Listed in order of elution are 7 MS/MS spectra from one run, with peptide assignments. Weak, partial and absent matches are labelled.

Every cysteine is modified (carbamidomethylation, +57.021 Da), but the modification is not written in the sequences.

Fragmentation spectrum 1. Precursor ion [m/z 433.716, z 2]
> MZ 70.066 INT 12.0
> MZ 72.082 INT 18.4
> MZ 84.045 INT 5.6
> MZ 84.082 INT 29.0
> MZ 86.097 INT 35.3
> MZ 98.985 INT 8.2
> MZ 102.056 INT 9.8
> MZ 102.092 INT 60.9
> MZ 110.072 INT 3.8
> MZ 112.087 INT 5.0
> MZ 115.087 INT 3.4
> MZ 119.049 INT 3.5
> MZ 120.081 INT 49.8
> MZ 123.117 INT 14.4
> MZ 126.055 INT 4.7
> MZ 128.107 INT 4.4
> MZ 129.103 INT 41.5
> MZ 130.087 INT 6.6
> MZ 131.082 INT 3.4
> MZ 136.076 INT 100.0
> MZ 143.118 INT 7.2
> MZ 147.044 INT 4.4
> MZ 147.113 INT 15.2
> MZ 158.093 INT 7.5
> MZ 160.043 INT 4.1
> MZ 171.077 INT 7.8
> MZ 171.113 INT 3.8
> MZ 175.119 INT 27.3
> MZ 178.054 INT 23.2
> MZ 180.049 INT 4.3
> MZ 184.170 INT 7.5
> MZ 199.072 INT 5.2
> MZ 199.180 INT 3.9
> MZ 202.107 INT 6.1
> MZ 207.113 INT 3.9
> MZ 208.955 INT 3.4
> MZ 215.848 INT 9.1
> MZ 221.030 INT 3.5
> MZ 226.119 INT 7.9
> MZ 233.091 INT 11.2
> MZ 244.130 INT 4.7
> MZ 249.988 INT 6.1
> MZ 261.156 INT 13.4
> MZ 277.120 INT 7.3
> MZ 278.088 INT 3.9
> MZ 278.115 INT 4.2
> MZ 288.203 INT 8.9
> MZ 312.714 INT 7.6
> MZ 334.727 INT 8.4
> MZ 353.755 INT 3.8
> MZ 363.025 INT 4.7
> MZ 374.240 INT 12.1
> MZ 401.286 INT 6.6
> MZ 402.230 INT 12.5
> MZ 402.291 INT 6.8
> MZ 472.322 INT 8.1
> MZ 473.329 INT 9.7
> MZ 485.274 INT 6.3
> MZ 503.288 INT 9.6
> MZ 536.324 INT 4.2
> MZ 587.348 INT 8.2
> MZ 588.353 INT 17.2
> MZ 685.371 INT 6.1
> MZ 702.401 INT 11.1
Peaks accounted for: 147.113 -> y1 | 261.156 -> y2 | 374.240 -> y3 | 503.288 -> y4 | 129.103 -> y1-H2O | 130.087 -> y1-NH3 | 244.130 -> y2-NH3 | 485.274 -> y4-H2O | 199.072 -> b2-H2O | 102.056 -> a1 | 84.045 -> immonium E-H2O | 84.082 -> immonium K-NH3 | 86.097 -> immonium L/I | 120.081 -> immonium F
Interpretation: ESFELNK
Assignment confidence: 25%
Other candidates: ESFEINK, probability 25%; SFEELNK, probability 20%
Measured neutral mass: 865.417 Da

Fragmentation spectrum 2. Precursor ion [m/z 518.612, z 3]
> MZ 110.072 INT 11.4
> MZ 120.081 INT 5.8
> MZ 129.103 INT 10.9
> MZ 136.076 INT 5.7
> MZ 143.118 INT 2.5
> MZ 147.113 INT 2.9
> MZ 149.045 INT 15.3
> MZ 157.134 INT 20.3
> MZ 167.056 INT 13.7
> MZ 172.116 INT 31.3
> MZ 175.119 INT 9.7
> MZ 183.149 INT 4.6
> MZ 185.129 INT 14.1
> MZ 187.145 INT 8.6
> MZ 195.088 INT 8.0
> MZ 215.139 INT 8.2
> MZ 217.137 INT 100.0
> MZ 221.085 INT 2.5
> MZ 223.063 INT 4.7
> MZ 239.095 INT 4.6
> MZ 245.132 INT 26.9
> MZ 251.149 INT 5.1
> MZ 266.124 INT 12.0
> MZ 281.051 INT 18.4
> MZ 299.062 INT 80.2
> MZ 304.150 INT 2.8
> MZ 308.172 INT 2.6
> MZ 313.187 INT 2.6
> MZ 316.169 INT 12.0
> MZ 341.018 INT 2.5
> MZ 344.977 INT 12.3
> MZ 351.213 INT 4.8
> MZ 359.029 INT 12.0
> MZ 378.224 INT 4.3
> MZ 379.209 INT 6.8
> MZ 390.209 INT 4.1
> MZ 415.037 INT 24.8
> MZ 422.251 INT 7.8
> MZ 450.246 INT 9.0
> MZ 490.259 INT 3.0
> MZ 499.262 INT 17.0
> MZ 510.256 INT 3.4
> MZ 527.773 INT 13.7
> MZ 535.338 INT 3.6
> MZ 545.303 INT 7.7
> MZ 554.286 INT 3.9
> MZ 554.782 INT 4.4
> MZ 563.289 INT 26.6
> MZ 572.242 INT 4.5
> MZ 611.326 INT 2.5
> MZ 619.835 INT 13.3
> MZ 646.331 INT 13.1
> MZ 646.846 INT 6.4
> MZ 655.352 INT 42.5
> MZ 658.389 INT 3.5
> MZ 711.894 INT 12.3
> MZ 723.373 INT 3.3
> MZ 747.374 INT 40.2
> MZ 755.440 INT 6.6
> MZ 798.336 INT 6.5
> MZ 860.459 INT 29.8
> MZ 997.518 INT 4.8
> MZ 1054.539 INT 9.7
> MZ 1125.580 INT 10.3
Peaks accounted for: 175.119 -> y1 | 390.209 -> y3 | 646.331 -> y5 | 747.374 -> y6 | 860.459 -> y7 | 997.518 -> y8 | 499.262 -> y8^2 | 1054.539 -> y9 | 527.773 -> y9^2 | 1125.580 -> y10 | 563.289 -> y10^2 | 619.835 -> y11^2 | 655.352 -> y12^2 | 711.894 -> y13^2 | 245.132 -> b2 | 316.169 -> b3 | 490.259 -> y8-H2O^2 | 554.286 -> y10-H2O^2 | 554.782 -> y10-NH3^2 | 611.326 -> y11-NH3^2 | 217.137 -> a2 | 157.134 -> internal LA-CO | 185.129 -> internal LA | 187.145 -> internal LT-CO | 195.088 -> internal GH | 215.139 -> internal LT | 251.149 -> internal HL | 266.124 -> internal AGH | 308.172 -> internal GHL | 313.187 -> internal AIAG | 379.209 -> internal IAGH | 110.072 -> immonium H
Interpretation: MLAIAGHLTQQNTR
Assignment confidence: 99%
Mods: none
Chemical formula: C65H112N22O20S
Measured neutral mass: 1552.814 Da
Peptide ends: one end was not made by the enzyme

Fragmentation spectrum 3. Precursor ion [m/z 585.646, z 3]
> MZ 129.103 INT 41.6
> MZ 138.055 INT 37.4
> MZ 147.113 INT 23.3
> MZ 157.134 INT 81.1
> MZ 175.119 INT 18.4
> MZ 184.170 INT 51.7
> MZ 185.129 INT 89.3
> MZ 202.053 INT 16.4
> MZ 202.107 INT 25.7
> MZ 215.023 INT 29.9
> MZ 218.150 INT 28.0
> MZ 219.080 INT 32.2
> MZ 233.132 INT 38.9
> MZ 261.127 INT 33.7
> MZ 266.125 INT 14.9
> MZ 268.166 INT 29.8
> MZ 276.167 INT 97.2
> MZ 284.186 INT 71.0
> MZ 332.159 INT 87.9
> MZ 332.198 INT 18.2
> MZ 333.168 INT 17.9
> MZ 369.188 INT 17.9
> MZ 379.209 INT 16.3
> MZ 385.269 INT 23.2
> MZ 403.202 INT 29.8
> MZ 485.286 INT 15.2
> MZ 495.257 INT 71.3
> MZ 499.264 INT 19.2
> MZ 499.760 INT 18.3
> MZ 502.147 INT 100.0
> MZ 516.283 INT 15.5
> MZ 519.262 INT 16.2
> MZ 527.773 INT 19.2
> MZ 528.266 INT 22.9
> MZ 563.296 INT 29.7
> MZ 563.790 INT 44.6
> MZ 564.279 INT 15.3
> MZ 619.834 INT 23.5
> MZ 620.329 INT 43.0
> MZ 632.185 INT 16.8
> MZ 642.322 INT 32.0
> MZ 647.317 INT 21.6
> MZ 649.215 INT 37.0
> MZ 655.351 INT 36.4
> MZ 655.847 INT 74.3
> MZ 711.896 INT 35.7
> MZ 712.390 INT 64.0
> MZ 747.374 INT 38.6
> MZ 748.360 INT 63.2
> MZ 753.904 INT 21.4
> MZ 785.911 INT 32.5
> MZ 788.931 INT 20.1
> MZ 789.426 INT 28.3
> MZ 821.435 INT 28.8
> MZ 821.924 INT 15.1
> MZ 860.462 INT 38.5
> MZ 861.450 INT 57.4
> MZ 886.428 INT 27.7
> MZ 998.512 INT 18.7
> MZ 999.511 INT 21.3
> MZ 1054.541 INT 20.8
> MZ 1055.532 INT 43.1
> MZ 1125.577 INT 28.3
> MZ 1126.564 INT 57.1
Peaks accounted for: 175.119 -> y1 | 276.167 -> y2 | 519.262 -> y4 | 647.317 -> y5 | 748.360 -> y6 | 861.450 -> y7 | 998.512 -> y8 | 499.760 -> y8^2 | 1055.532 -> y9 | 528.266 -> y9^2 | 1126.564 -> y10 | 563.790 -> y10^2 | 620.329 -> y11^2 | 655.847 -> y12^2 | 712.390 -> y13^2 | 785.911 -> y14^2 | 821.435 -> y15^2 | 185.129 -> b2 | 332.159 -> b3 | 516.283 -> b5 | 753.904 -> y14-CH4SO^2 | 789.426 -> y15-CH4SO^2 | 268.166 -> b3-CH4SO | 157.134 -> a2 | 219.080 -> internal AM[Oxidation] | 233.132 -> internal M[Oxidation]L-CO | 261.127 -> internal M[Oxidation]L | 266.125 -> internal AGH | 379.209 -> internal IAGH | 403.202 -> internal AM[Oxidation]LA | 999.511 -> y8 isotope
Interpretation: IAM[Oxidation]LAIAGHLTQQN[Deamidated]TR
Assignment confidence: 90%
Other candidates: IAM[Oxidation]LAIAGHLTQQ[Deamidated]NTR, probability 10%
Mods: oxidation on M3 and deamidation on N14
Chemical formula: C74H127N23O24S
Measured neutral mass: 1753.916 Da

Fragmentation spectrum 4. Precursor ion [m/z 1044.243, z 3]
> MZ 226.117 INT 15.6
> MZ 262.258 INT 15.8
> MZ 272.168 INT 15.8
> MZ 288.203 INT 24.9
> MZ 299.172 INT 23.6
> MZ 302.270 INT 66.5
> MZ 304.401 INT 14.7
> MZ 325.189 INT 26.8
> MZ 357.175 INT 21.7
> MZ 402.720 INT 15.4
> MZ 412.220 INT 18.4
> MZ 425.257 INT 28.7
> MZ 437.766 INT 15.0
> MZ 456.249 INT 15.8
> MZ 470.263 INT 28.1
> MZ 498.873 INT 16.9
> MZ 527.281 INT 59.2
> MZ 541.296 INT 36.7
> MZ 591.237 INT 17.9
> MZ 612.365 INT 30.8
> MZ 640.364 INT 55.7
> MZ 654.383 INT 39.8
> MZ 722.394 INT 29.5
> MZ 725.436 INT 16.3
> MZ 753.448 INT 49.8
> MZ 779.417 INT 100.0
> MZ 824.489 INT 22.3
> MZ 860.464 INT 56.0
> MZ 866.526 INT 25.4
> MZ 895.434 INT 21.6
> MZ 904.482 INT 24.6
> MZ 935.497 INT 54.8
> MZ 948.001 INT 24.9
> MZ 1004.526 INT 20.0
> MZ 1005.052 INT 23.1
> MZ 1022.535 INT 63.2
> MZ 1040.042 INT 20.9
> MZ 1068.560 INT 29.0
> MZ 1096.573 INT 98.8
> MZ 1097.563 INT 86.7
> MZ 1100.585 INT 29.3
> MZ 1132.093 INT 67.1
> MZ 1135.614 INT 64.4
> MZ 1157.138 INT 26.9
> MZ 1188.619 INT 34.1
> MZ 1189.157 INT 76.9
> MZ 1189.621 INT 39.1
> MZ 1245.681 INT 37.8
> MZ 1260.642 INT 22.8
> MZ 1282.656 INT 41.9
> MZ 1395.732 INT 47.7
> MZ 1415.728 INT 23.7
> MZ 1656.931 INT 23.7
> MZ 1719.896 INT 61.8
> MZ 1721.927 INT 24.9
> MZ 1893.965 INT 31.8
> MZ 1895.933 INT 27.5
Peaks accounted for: 288.203 -> y2 | 425.257 -> y3 | 722.394 -> y6 | 779.417 -> y7 | 935.497 -> y9 | 1022.535 -> y10 | 1135.614 -> y11 | 1282.656 -> y12 | 1395.732 -> y13 | 1719.896 -> y16 | 860.464 -> y16^2 | 1893.965 -> y18 | 1096.573 -> y22^2 | 1132.093 -> y23^2 | 1188.619 -> y24^2 | 527.281 -> b6 | 640.364 -> b7 | 753.448 -> b8 | 866.526 -> b9 | 1004.526 -> y10-H2O | 612.365 -> a7 | 226.117 -> internal PQ | 299.172 -> internal LAGG | 357.175 -> internal GGEI | 412.220 -> internal SPQV
Interpretation: LAVGGEILLAGGAISSPQVLM[Oxidation]LSGVGPAEHLR as its M+2 isotope
Assignment confidence: 99%
Mods: oxidation on M21
Chemical formula: C138H234N38O42S
Measured neutral mass: 3129.707 Da (M+2 peak)

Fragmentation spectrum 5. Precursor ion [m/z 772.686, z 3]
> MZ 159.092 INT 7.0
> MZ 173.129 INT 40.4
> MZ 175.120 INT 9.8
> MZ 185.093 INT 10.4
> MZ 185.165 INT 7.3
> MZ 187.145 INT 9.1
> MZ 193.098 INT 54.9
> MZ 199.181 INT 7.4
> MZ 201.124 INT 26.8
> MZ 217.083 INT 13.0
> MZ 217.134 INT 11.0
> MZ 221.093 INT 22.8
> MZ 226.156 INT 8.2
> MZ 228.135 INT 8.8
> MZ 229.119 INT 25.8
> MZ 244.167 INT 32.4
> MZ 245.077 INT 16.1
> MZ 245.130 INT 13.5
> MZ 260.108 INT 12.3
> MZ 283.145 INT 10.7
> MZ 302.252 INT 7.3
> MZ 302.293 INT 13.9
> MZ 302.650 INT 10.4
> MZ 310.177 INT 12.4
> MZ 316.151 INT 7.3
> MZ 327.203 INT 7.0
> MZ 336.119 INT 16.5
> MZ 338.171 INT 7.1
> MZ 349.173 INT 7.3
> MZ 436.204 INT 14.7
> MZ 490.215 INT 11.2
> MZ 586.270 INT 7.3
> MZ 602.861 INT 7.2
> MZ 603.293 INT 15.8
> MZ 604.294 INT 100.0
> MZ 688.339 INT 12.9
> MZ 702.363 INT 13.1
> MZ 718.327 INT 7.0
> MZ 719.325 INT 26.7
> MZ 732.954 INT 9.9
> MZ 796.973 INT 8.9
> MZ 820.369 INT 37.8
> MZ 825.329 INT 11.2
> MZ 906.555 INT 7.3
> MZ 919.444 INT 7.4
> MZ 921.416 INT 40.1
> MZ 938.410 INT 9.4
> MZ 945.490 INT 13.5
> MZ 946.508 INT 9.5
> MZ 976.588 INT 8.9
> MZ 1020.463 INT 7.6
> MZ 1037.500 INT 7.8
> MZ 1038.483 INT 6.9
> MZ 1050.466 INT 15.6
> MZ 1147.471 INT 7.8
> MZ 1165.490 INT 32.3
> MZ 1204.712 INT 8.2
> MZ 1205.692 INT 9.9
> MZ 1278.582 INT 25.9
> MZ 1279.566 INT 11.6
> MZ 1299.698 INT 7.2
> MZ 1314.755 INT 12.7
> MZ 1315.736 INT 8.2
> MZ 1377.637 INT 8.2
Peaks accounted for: 349.173 -> y3 | 436.204 -> y4 | 604.294 -> y6 | 302.650 -> y6^2 | 719.325 -> y7 | 820.369 -> y8 | 921.416 -> y9 | 1050.466 -> y10 | 1165.490 -> y11 | 1278.582 -> y12 | 1377.637 -> y13 | 221.093 -> b2 | 336.119 -> b3 | 825.329 -> b7 | 938.410 -> b8 | 490.215 -> y5-NH3 | 1147.471 -> y11-H2O | 1020.463 -> b9-NH3 | 193.098 -> a2 | 201.124 -> internal LD-CO | 217.083 -> internal TD | 217.134 -> internal PF-CO | 228.135 -> internal NL | 229.119 -> internal LD | 245.077 -> internal DE | 245.130 -> internal PF | 327.203 -> internal NLV | 603.293 -> internal PFMNL | 702.363 -> internal PFMNLV
Interpretation: GYDPFMNLVLDETTDPASSDK as its M+1 isotope
Assignment confidence: 99%
Mods: none
Chemical formula: C100H151N23O38S
Measured neutral mass: 2315.036 Da (M+1 peak)

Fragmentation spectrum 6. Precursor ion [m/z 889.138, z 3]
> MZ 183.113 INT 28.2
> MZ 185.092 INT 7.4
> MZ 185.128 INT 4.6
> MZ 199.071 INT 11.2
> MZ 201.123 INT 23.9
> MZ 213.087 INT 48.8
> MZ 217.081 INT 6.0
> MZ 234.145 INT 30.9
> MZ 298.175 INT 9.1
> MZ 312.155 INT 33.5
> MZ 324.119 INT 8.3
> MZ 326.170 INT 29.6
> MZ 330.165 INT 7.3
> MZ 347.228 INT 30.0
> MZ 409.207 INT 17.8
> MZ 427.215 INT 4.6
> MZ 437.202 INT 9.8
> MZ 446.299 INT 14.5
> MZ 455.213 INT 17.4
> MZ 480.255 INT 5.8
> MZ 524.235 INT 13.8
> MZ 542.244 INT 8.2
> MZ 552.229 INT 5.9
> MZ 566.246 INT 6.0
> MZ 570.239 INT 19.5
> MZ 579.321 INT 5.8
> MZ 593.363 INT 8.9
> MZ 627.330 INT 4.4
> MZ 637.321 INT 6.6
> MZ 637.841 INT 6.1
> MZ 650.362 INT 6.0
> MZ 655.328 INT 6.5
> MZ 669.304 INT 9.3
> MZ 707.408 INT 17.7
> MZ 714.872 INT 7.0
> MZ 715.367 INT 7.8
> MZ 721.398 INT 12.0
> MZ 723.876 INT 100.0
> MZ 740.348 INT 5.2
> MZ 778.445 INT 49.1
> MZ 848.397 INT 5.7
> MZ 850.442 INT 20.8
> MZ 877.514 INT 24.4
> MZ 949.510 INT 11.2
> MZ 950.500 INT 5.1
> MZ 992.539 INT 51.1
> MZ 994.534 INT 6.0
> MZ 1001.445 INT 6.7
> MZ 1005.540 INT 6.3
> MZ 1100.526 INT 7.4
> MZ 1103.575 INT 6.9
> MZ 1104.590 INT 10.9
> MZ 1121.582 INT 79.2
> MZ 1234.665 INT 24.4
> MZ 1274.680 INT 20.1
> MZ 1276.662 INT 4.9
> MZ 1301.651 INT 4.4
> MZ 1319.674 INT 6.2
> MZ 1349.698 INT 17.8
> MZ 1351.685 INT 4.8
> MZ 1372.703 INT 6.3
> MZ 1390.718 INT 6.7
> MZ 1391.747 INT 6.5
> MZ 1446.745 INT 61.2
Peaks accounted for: 480.255 -> y4 | 579.321 -> y5 | 650.362 -> y6 | 721.398 -> y7 | 850.442 -> y8 | 949.510 -> y9 | 1274.680 -> y12 | 637.841 -> y12^2 | 185.128 -> b2 | 1005.540 -> b10 | 1104.590 -> b11 | 1390.718 -> b15 | 1103.575 -> y22-NH3^2 | 1372.703 -> b15-H2O
Interpretation: ALEAGLVDHVVGASAPDLVEAAVSFAR as its M+1 isotope
Assignment confidence: 90%
Mods: none
Chemical formula: C118H190N32O38
Measured neutral mass: 2664.392 Da (M+1 peak)

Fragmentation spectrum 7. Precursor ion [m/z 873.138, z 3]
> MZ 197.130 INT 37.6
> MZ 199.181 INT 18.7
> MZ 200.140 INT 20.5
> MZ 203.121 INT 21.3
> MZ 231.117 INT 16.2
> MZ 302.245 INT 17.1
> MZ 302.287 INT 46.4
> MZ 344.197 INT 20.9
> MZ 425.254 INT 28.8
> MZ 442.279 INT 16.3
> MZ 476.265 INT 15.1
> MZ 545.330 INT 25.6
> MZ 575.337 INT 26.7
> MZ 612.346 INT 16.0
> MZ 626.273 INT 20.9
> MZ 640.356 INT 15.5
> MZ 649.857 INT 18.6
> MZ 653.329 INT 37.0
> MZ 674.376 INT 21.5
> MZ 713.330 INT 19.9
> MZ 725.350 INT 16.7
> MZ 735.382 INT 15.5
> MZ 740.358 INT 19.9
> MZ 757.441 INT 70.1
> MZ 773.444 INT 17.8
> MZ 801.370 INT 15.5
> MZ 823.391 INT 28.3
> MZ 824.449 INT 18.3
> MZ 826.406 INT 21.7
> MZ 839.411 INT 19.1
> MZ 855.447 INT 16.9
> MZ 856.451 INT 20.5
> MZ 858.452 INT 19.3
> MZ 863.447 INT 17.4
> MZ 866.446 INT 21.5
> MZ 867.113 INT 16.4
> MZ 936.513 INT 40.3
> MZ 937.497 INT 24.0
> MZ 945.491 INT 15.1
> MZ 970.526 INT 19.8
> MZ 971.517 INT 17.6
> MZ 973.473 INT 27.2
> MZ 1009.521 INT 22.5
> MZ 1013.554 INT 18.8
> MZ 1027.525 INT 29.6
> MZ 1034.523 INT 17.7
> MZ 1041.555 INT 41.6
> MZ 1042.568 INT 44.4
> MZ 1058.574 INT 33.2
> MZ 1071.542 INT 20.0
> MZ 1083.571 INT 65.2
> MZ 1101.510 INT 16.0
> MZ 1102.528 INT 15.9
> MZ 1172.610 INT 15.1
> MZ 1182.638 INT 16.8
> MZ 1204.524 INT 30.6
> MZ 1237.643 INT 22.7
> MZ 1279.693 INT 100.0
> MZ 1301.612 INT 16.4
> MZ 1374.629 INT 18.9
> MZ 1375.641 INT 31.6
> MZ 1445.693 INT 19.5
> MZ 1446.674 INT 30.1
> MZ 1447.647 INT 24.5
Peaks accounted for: 545.330 -> y5 | 674.376 -> y6 | 773.444 -> y7 | 936.513 -> y8 | 1083.571 -> y9 | 1182.638 -> y10 | 1279.693 -> y11 | 640.356 -> y11^2 | 824.449 -> b9 | 1009.521 -> b11 | 1237.643 -> b13 | 344.197 -> internal PVF
Interpretation: LGLDVSPAAANIDVPVFYVEGLEVK as its M+2 isotope
Assignment confidence: 90%
Mods: none
Chemical formula: C121H191N27O37
Measured neutral mass: 2616.392 Da (M+2 peak)

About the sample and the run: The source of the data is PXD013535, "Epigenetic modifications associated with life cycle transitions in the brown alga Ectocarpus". The sample was sourced from Ectocarpus siliculosus. Recorded for this sample: strain: Ec32; material: histones from isolated nuclei; extract: acid-extracted histones, SDS-PAGE gel band, protease digest. Proteins were subjected to digestion with trypsin. The spectra come from Q Exactive HF-X, and fragmentation was by HCD.